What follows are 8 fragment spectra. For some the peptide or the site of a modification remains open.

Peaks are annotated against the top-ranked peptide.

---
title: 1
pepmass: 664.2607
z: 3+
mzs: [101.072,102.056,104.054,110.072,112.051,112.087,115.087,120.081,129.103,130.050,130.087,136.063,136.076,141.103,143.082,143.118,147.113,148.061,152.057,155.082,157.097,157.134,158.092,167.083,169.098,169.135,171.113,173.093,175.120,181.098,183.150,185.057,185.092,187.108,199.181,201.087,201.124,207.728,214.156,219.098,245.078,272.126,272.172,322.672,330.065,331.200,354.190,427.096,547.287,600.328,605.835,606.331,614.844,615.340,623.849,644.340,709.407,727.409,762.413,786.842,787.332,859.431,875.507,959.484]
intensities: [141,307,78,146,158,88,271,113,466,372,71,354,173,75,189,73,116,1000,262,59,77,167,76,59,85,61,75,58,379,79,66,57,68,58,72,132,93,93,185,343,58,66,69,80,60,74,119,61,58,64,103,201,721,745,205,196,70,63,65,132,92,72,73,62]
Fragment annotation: 175.120 = y1+, 547.287 = y5+, 644.340 = y6+, 322.672 = y6++, 859.431 = y8+, 158.092 = y1-NH3+, 102.056 = immonium E, 104.054 = immonium M, 112.087 = immonium R-NH3
Best match: DDDS(+79.97)DLMM(+15.99)LNTPAATER
Posterior probability: 0.40
Not ruled out: DDDS(+79.97)DLM(+15.99)MLNTPAATER, 0.40; DDDSDLM(+15.99)MLNT(+79.97)PAATER, 0.10
Taxon: Neurospora crassa

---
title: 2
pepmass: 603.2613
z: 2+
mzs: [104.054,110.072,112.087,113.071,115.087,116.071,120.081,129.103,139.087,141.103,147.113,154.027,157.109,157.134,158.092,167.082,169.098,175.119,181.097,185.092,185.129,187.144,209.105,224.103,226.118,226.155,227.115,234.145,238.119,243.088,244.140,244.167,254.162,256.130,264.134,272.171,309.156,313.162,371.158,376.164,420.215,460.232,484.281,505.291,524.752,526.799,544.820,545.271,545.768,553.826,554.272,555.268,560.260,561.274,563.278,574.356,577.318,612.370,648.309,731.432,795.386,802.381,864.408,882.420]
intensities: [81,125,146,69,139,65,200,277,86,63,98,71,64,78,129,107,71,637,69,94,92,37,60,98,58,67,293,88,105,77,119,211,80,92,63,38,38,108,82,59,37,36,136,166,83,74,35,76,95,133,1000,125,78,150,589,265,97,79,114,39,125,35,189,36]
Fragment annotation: 175.119 = y1+, 561.274 = y5+, 648.309 = y6+, 795.386 = y7+, 244.140 = b2+, 157.109 = y1-H2O+, 158.092 = y1-NH3+, 376.164 = y3-NH3+, 864.408 = y8-H3PO4+, 227.115 = b2-NH3+, 313.162 = b3-H3PO4+, 460.232 = b4-H3PO4+, 802.381 = b8-H3PO4+, 554.272 = precursor-H3PO4++, 238.119 = internal SPA-H2O, 256.130 = internal SPA, 104.054 = immonium M, 112.087 = immonium R-NH3, 120.081 = immonium F
Best match: SRS(+79.97)FSPASMR
Posterior probability: 0.98
Not ruled out: nothing close
Molecular formula: C46H77N16O18PS; Taxon: Neurospora crassa

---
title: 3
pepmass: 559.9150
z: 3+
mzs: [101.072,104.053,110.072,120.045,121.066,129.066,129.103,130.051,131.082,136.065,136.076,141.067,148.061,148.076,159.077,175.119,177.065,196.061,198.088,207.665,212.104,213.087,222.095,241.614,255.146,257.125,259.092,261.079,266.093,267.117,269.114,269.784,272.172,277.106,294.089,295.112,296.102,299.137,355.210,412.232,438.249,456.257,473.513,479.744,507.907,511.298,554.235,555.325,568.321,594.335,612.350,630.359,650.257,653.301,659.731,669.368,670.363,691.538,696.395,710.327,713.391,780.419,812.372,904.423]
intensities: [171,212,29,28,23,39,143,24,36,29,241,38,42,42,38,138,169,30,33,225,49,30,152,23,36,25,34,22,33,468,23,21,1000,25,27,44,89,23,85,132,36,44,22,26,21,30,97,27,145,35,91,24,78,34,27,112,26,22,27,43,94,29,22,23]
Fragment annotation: 175.119 = y1+, 272.172 = y2+, 554.235 = y4+, 653.301 = y5+, 710.327 = y6+, 295.112 = b2+, 255.146 = y2-NH3+, 355.210 = y3-H3PO4+, 456.257 = y4-H3PO4+, 555.325 = y5-H3PO4+, 612.350 = y6-H3PO4+, 713.391 = y7-H3PO4+, 650.257 = b7-H2O+, 267.117 = a2+, 129.066 = internal GA, 131.082 = internal GT-CO, 141.067 = internal GT-H2O, 159.077 = internal GT, 257.125 = internal GAQ, 101.072 = immonium Q, 104.053 = immonium M, 136.076 = immonium Y
Best match: MYGTGTGAQTGVTT(+79.97)PR
Posterior probability: 0.98
Not ruled out: nothing close
Molecular formula: C66H109N20O27PS; Taxon: Neurospora crassa

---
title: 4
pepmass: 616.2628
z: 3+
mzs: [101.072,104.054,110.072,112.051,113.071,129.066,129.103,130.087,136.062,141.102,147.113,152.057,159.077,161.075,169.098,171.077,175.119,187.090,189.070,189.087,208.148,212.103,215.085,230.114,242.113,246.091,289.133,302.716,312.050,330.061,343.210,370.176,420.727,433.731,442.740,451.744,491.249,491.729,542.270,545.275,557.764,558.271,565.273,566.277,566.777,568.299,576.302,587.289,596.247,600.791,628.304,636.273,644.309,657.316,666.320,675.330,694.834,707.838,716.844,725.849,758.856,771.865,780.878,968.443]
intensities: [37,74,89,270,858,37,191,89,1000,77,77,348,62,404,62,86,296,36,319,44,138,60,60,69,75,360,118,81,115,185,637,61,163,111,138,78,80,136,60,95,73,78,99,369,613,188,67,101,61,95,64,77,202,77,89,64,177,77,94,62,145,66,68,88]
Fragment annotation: 175.119 = y1+, 343.210 = y3+, 491.729 = y9++, 636.273 = y12++, 189.070 = b2+, 246.091 = b3+, 442.740 = y9-H3PO4++, 587.289 = y12-H3PO4++, 666.320 = y14-H3PO4++, 716.844 = y15-H3PO4++, 780.878 = y17-H3PO4++, 161.075 = a2+, 212.103 = internal GAT-H2O, 230.114 = internal GAT, 104.054 = immonium M
Best match: GMGATSASSDGSGRTT(+79.97)PAR
Posterior probability: 0.60
Not ruled out: GMGATSASSDGS(+79.97)GRTTPAR, 0.15; GMGATSASSDGSGRT(+79.97)TPAR, 0.10
Taxon: Neurospora crassa

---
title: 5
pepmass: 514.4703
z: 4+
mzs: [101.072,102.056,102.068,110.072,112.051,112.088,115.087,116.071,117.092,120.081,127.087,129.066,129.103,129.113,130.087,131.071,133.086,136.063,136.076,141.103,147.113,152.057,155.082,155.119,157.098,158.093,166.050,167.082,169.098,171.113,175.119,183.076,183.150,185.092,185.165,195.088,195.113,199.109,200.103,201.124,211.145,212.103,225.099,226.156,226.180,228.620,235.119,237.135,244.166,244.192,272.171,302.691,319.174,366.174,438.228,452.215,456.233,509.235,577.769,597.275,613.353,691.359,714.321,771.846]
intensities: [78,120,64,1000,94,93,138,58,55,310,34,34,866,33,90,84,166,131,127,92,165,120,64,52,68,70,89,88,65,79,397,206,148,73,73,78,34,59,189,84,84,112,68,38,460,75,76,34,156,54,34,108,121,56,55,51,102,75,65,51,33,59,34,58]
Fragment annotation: 175.119 = y1+, 319.174 = y3+, 456.233 = y4+, 228.620 = y4++, 200.103 = b2+, 158.093 = y1-NH3+, 438.228 = y4-H2O+, 452.215 = y9-H3PO4++, 509.235 = y11-H3PO4++, 577.769 = y12-H3PO4++, 183.076 = b2-NH3+, 212.103 = internal GGP, 101.072 = immonium Q, 110.072 = immonium H, 112.088 = immonium R-NH3, 120.081 = immonium F, 129.113 = immonium R
Best match: AQTPNSFGHGGPGSS(+79.97)HHGSR
Posterior probability: 0.45
Not ruled out: AQTPNSFGHGGPGS(+79.97)SHHGSR, 0.45
Taxon: Neurospora crassa

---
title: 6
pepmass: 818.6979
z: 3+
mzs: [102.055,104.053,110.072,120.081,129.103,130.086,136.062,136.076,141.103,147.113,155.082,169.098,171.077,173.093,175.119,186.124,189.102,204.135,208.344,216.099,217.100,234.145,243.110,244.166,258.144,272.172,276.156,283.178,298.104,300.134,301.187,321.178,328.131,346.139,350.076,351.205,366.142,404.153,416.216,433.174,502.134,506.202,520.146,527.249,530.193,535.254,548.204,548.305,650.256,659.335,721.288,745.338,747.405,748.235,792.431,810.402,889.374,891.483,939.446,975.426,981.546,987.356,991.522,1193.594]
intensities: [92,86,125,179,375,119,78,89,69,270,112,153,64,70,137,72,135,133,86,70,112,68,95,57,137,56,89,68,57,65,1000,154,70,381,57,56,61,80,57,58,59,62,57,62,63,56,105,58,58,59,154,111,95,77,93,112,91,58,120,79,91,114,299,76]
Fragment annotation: 147.113 = y1+, 276.156 = y2+, 810.402 = y7+, 939.446 = y8+, 366.142 = b3+, 748.235 = b7+, 987.356 = b10+, 129.103 = y1-H2O+, 130.086 = y1-NH3+, 258.144 = y2-H2O+, 506.202 = b5-H3PO4+, 650.256 = b7-H3PO4+, 721.288 = b8-H3PO4+, 216.099 = internal ASG, 416.216 = internal LSTN, 102.055 = immonium E, 110.072 = immonium H, 120.081 = immonium F
Best match: (+42.01)-ADHS(+79.97)ASGAPALSTNIESGKFDEK
Posterior probability: 0.70
Not ruled out: (+42.01)-ADHSAS(+79.97)GAPALSTNIESGKFDEK, 0.15
Taxon: Neurospora crassa

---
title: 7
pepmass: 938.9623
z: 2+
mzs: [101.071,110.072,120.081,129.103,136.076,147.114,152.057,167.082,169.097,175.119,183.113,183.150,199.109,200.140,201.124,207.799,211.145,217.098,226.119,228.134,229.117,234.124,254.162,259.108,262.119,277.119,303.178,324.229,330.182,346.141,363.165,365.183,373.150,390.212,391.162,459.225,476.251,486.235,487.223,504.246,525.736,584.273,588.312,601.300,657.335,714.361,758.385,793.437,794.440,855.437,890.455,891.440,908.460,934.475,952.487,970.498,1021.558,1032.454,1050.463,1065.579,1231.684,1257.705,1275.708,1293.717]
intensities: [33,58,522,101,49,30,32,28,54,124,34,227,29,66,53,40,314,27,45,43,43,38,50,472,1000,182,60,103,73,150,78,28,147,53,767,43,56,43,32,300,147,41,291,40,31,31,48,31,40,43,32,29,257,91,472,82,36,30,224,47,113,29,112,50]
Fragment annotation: 175.119 = y1+, 303.178 = y2+, 390.212 = y3+, 588.312 = y5+, 1050.463 = y9+, 525.736 = y9++, 277.119 = b2+, 391.162 = b3+, 504.246 = b4+, 601.300 = b5+, 657.335 = y6-H3PO4+, 758.385 = y7-H3PO4+, 855.437 = y8-H3PO4+, 952.487 = y9-H3PO4+, 1032.454 = y9-H2O+, 1065.579 = y10-H3PO4+, 1275.708 = y12-H3PO4+, 259.108 = b2-H2O+, 373.150 = b3-H2O+, 486.235 = b4-H2O+, 487.223 = b4-NH3+, 584.273 = b5-NH3+, 363.165 = a3+, 476.251 = a4+, 183.150 = internal LP-CO, 199.109 = internal PT, 200.140 = internal NL-CO, 211.145 = internal LP, 228.134 = internal NL, 234.124 = internal FN-CO, 262.119 = internal FN, 324.229 = internal LPI, 101.071 = immonium Q, 120.081 = immonium F
Best match: (+42.01)-SFNLPILPPTS(+79.97)PTSQR
Posterior probability: 0.95
Not ruled out: nothing close
Molecular formula: C81H130N21O28P; Taxon: Neurospora crassa

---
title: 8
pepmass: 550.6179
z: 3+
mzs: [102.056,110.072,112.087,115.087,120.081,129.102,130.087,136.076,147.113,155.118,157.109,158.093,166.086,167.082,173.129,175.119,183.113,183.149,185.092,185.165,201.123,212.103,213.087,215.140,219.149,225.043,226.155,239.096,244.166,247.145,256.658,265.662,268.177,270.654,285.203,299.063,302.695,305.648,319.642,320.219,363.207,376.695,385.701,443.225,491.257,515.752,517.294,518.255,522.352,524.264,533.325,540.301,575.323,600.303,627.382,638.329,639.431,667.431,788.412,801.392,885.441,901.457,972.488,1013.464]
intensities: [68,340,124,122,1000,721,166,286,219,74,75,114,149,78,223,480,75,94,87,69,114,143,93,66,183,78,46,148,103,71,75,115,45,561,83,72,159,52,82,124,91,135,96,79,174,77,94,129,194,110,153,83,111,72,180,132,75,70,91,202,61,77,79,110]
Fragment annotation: 147.113 = y1+, 885.441 = y8+, 443.225 = y8++, 285.203 = b2+, 129.102 = y1-H2O+, 130.087 = y1-NH3+, 201.123 = y2-NH3+, 491.257 = y9-NH3++, 268.177 = b2-NH3+, 667.431 = b6-H3PO4+, 112.087 = immonium R-NH3
Best match: RKSS(+79.97)LLPNVDQNAK
Posterior probability: 0.30
Not ruled out: RKS(+79.97)SLLPNVDQNAK, 0.30

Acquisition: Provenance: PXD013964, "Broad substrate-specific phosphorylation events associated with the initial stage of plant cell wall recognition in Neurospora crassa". The biological material was derived from Neurospora crassa. Protease used: trypsin. Data acquired on Q Exactive.